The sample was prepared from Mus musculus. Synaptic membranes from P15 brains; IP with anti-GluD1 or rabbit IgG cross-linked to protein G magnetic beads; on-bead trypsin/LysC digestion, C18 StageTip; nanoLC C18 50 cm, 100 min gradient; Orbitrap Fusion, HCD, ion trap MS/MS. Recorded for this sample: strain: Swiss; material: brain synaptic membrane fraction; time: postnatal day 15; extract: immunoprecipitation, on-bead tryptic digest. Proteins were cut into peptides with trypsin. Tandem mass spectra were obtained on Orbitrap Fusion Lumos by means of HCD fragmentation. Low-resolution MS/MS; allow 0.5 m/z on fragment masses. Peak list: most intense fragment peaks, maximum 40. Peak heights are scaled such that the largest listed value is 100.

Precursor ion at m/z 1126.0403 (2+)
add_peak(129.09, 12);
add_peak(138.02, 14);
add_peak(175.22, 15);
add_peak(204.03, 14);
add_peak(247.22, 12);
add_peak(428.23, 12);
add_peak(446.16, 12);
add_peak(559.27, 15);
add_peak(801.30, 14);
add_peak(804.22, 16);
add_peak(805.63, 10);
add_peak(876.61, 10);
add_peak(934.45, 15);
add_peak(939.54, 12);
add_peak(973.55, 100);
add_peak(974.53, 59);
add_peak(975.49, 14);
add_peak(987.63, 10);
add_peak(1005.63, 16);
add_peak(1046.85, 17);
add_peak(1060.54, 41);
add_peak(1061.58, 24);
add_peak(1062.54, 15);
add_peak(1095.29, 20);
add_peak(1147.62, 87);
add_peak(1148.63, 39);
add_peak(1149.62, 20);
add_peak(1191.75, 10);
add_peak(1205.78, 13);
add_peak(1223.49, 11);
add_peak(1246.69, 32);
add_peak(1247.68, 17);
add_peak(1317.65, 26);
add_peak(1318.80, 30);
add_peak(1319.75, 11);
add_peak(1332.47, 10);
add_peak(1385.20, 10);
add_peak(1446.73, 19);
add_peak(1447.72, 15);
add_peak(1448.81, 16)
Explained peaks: 175.22 -> y1, 876.61 -> y8, 973.55 -> y9, 1060.54 -> y10, 1147.62 -> y11, 1246.69 -> y12, 1317.65 -> y13, 1446.73 -> y14, 247.22 -> b2, 934.45 -> b9, 1005.63 -> b10, 559.27 -> b6-H2O, 987.63 -> b10-H2O, 974.53 -> y9 iso1, 1061.58 -> y10 iso1, 1148.63 -> y11 iso1, 1247.68 -> y12 iso1, 1447.72 -> y14 iso1
Proposed peptides:
1) VFSGGEDLEAVSSPPTSESLSR	90%
Mods: none
Calculated mass: 2250.0652 Da
Mass error: +0.4 ppm
Explained intensity: 64%
From protein: Ribosomal protein S6 kinase delta-1 (Rps6kc1, Q8BLK9)
Position in protein: 565-586
Observed mass: 2250.066 Da
Residues whose order the peaks leave open: V1-F2, S3-L8, P15-S21